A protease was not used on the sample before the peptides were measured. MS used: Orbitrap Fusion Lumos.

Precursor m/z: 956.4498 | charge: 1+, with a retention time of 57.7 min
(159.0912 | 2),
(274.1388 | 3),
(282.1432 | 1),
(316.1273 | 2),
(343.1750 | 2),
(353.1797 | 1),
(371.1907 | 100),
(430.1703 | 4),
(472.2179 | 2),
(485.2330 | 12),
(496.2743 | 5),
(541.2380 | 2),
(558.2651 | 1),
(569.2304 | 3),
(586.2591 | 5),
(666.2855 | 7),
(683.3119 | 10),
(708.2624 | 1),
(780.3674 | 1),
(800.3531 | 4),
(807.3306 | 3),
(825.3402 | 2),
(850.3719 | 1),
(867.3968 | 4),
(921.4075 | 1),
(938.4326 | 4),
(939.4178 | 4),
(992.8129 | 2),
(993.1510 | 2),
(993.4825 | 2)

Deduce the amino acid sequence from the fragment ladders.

The precursor has m/z 956.4498 and charge 1+, which gives a neutral mass of 955.443 Da.

y ladder from the C-terminus, baseline water + proton = 19.018:
y? 274.1388: +255.1210 = residues not identified by this step
y? 371.1907: +97.0519 = P
y? 485.2330: +114.0423 = N
y? 800.3531: +315.1201 = maybe E + W; order not shown
The last y ion falls 156.10 short of MH+, which corresponds to maybe R, or G + V; order not shown

With a proton (1.007) as the starting point, the b ladder from the N-terminus reads:
b? 343.1750: +342.1677 = maybe R + W; order not shown
b? 472.2179: +129.0429 = E
b? 586.2591: +114.0412 = N
b? 683.3119: +97.0528 = P
b? 780.3674: +97.0555 = P
b? 867.3968: +87.0294 = S
From the last b ion up to MH+ less water: 71.04 = A

Joining the ladders at b 343.1750 and y 800.3531: 186.07 = W

These steps get as far as [gap 156.10]WENPPSA, leaving the gaps open.

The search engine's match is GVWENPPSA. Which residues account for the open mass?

GV weighs 156.090, for the gap of 156.10.
Total: 955.440 Da calculated, 955.443 Da from the precursor.

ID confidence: 99%
Explained peaks:
imm W	159.0912
y3	274.1388
int PPS	282.1432
int WE	316.1273
b3	343.1750
y4-H2O	353.1797
y4	371.1907
int WEN	430.1703
b4	472.2179
y5	485.2330
a5	558.2651
b5-NH3	569.2304
b5	586.2591
b6-NH3	666.2855
b6	683.3119
b7	780.3674
y7	800.3531
b8-NH3	850.3719
b8	867.3968
precursor-H2O	938.4326
precursor-NH3	939.4178